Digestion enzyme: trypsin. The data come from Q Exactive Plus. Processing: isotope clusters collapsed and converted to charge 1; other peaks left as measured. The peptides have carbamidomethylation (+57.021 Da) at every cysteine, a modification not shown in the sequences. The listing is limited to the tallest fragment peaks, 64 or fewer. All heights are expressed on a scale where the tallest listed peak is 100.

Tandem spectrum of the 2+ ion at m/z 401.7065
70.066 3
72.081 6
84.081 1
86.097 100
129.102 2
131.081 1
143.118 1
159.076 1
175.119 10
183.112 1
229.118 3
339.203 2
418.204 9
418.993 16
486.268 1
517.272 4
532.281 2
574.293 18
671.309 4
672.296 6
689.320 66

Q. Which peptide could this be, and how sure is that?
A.
  LN[Deamidated]GVNER	99%

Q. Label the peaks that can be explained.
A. imm. V 72.08, imm. L/I 86.10, y1 175.12, b2 229.12, y3 418.20, y4 517.27, y5 574.29, y6-H2O 671.31, y6-NH3 672.30, y6 689.32

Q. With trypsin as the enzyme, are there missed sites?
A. None present.

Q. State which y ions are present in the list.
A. y1, y3, y4, y5 and y6.

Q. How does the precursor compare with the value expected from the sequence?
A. Since the calculated m/z is 401.7063, the error works out to +0.5 ppm.